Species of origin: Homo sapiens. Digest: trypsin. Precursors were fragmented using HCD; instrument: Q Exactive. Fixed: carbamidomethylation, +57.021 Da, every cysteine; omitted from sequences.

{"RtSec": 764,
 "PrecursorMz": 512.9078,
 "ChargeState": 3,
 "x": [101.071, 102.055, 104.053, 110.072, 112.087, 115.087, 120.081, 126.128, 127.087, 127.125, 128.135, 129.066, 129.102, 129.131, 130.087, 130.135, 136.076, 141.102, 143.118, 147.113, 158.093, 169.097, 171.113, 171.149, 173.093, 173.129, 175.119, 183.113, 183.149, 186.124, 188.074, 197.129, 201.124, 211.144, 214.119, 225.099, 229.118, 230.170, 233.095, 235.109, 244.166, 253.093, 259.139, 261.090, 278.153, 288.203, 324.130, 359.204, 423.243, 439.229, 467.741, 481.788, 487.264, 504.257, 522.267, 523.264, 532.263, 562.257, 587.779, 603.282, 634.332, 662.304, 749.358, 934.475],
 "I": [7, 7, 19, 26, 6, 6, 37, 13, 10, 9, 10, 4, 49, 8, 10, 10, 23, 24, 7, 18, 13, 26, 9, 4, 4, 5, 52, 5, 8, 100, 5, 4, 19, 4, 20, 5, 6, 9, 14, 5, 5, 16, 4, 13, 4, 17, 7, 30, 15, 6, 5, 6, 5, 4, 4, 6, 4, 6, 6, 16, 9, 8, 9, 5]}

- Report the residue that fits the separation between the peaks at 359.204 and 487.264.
  With a residue mass of 128.059, glutamine (Q) matches the gap of 128.060.

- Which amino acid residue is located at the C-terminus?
  Arginine, i.e. R.

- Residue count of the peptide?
  13 residues long.

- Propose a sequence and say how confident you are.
  NVMEEGKDFQPSR (firm)

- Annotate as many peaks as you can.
    101.071 imm Q
  102.055 imm E
  104.053 imm M
  112.087 imm R-NH3
  120.081 imm F
  158.093 y1-NH3
  175.119 y1
  186.124 a2
  214.119 b2
  233.095 int(ME-CO)
  261.090 int(ME)
  359.204 y3
  439.229 y7++
  467.741 y8++
  487.264 y4
  532.263 y9++
  587.779 y10-H2O++
  634.332 y5
  662.304 y11++
  749.358 y6
  934.475 y8

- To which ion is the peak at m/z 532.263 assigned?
  The signal at m/z 532.263 is annotated y9++: the last 9 residues (EGKDFQPSR), charge 2+.

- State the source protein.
  Coatomer subunit beta' (COPB2, P35606), residues 834 to 846.

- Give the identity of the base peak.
  That peak, m/z 186.124, is a2: the first 2 residues (NV), charge 1+, minus CO.

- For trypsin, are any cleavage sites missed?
  1, after K7.